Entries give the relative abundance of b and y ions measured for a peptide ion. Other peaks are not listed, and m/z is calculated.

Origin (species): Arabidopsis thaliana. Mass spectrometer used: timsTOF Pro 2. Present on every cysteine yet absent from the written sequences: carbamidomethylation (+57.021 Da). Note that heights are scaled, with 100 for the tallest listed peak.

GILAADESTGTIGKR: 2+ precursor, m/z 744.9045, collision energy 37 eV
- mass=284.20;height=100 <b3>
- mass=355.23;height=71 <b4>
- mass=360.24;height=39 <y3>
- mass=670.34;height=52 <b7>
- mass=732.44;height=98 <y7>
- mass=819.47;height=72 <y8>
- mass=948.51;height=60 <y9>
- mass=1063.54;height=42 <y10>
- mass=1134.57;height=70 <y11>
- mass=1205.61;height=55 <y12>

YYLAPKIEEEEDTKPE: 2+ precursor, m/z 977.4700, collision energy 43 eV
- mass=245.11;height=51 <y2>
- mass=373.21;height=100 <y3>
- mass=440.22;height=36 <b3>
- mass=474.26;height=70 <y4>
- mass=849.49;height=36 <b7>
- mass=976.41;height=42 <y8>
- mass=978.53;height=25 <b8>
- mass=1236.61;height=33 <b10>
- mass=1480.68;height=7 <b12>
- mass=1581.73;height=28 <b13>

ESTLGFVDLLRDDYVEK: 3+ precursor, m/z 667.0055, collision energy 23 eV
- mass=318.13;height=23 <b3>
- mass=519.27;height=27 <y8 2+>
- mass=633.32;height=38 <y10 2+>
- mass=682.86;height=30 <y11 2+>
- mass=756.39;height=46 <y12 2+>
- mass=768.34;height=12 <y6>
- mass=784.90;height=100 <y13 2+>
- mass=841.44;height=47 <y14 2+>
- mass=891.97;height=30 <y15 2+>
- mass=1265.64;height=26 <y10>

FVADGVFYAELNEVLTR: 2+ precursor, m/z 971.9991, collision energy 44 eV
- mass=318.18;height=46 <b3>
- mass=389.25;height=83 <y3>
- mass=488.32;height=54 <y4>
- mass=490.23;height=8 <b5>
- mass=589.30;height=69 <b6>
- mass=617.36;height=69 <y5>
- mass=731.40;height=61 <y6>
- mass=736.37;height=68 <b7>
- mass=844.49;height=97 <y7>
- mass=899.43;height=100 <b8>
- mass=970.47;height=54 <b9>
- mass=973.53;height=83 <y8>
- mass=1044.57;height=31 <y9>
- mass=1099.51;height=75 <b10>
- mass=1207.63;height=69 <y10>
- mass=1212.59;height=22 <b11>
- mass=1354.70;height=48 <y11>
- mass=1625.82;height=82 <y14>
- mass=1696.85;height=49 <y15>

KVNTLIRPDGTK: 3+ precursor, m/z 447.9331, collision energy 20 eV
- mass=342.21;height=39 <b3>
- mass=393.73;height=35 <y7 2+>
- mass=500.79;height=58 <y9 2+>
- mass=517.26;height=13 <y5>
- mass=519.31;height=100 <b9 2+>
- mass=556.35;height=23 <b5>
- mass=557.81;height=55 <y10 2+>
- mass=598.34;height=44 <b11 2+>
- mass=607.35;height=38 <y11 2+>
- mass=669.43;height=22 <b6>
- mass=673.36;height=4 <y6>
- mass=786.45;height=23 <y7>
- mass=899.53;height=11 <y8>
- mass=1000.58;height=37 <y9>

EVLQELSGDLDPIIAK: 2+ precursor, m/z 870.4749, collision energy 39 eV
- mass=331.23;height=58 <y3>
- mass=342.20;height=74 <b3>
- mass=541.37;height=41 <y5>
- mass=599.30;height=60 <b5>
- mass=656.40;height=100 <y6>
- mass=712.39;height=92 <b6>
- mass=884.51;height=69 <y8>
- mass=941.53;height=21 <y9>
- mass=971.47;height=58 <b9>
- mass=1028.56;height=53 <y10>
- mass=1084.55;height=28 <b10>
- mass=1141.65;height=6 <y11>
- mass=1270.69;height=44 <y12>

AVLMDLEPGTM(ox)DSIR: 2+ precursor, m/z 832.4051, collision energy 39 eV
- mass=490.26;height=33 <y4>
- mass=530.26;height=77 <b5>
- mass=643.35;height=38 <b6>
- mass=738.35;height=29 <y6>
- mass=772.39;height=74 <b7>
- mass=795.37;height=53 <y7>
- mass=892.42;height=100 <y8>
- mass=1021.46;height=47 <y9>
- mass=1134.55;height=29 <y10>
- mass=1380.61;height=54 <y12>

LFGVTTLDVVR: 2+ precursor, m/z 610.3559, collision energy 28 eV
- mass=318.18;height=75 <b3>
- mass=601.37;height=68 <y5>
- mass=702.41;height=100 <y6>
- mass=803.46;height=51 <y7>
- mass=902.53;height=59 <y8>
- mass=959.55;height=32 <y9>
- mass=1106.62;height=58 <y10>

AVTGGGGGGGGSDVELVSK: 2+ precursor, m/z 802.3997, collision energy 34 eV
- mass=329.18;height=33 <b4>
- mass=446.30;height=58 <y4>
- mass=500.25;height=100 <b7>
- mass=557.27;height=70 <b8>
- mass=575.34;height=74 <y5>
- mass=674.41;height=62 <y6>
- mass=876.47;height=87 <y8>
- mass=933.49;height=53 <y9>
- mass=990.51;height=15 <y10>
- mass=1029.46;height=46 <b14>
- mass=1047.53;height=52 <y11>
- mass=1104.55;height=16 <y12>
- mass=1158.50;height=68 <b15>
- mass=1161.57;height=53 <y13>
- mass=1218.60;height=13 <y14>
- mass=1332.64;height=24 <y16>
- mass=1433.69;height=15 <y17>

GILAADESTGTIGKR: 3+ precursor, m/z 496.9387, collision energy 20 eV
- mass=355.23;height=60 <b4>
- mass=532.27;height=87 <y10 2+>
- mass=567.79;height=64 <y11 2+>
- mass=603.31;height=100 <y12 2+>
- mass=631.39;height=64 <y6>
- mass=659.85;height=87 <y13 2+>
- mass=732.44;height=88 <y7>
- mass=819.47;height=40 <y8>
- mass=1063.54;height=18 <y10>
- mass=1205.61;height=35 <y12>

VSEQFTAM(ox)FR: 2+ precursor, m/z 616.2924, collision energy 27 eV
- mass=444.21;height=100 <b4>
- mass=469.22;height=67 <y3>
- mass=540.26;height=62 <y4>
- mass=591.28;height=65 <b5>
- mass=641.31;height=76 <y5>
- mass=788.38;height=96 <y6>
- mass=916.43;height=69 <y7>
- mass=1045.48;height=53 <y8>
- mass=1132.51;height=46 <y9>

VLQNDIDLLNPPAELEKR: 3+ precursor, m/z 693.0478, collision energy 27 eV
- mass=745.42;height=45 <y6>
- mass=754.43;height=95 <y13 2+>
- mass=798.40;height=31 <b7>
- mass=811.94;height=100 <y14 2+>
- mass=842.47;height=34 <y7>
- mass=868.96;height=44 <y15 2+>
- mass=911.48;height=34 <b8>
- mass=932.99;height=69 <y16 2+>
- mass=939.53;height=62 <y8>
- mass=989.53;height=93 <y17 2+>
- mass=1138.61;height=42 <b10>

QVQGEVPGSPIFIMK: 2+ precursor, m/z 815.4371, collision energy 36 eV
- mass=356.19;height=66 <b3>
- mass=413.21;height=100 <b4>
- mass=542.26;height=21 <b5>
- mass=641.33;height=62 <b6>
- mass=748.44;height=45 <y6>
- mass=882.43;height=50 <b9>
- mass=989.55;height=70 <y9>
- mass=1088.62;height=32 <y10>
- mass=1092.57;height=65 <b11>
- mass=1217.66;height=46 <y11>
- mass=1239.64;height=7 <b12>
- mass=1274.68;height=52 <y12>
- mass=1402.74;height=69 <y13>

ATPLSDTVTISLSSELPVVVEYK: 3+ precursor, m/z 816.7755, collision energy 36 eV
- mass=270.14;height=62 <b3>
- mass=310.18;height=65 <y2>
- mass=417.24;height=77 <y7 2+>
- mass=439.22;height=37 <y3>
- mass=473.78;height=100 <y8 2+>
- mass=637.36;height=50 <y5>
- mass=785.40;height=29 <b8>
- mass=833.48;height=37 <y7>
- mass=946.56;height=23 <y8>
- mass=999.54;height=27 <b10>
- mass=1075.60;height=41 <y9>
- mass=1162.64;height=47 <y10>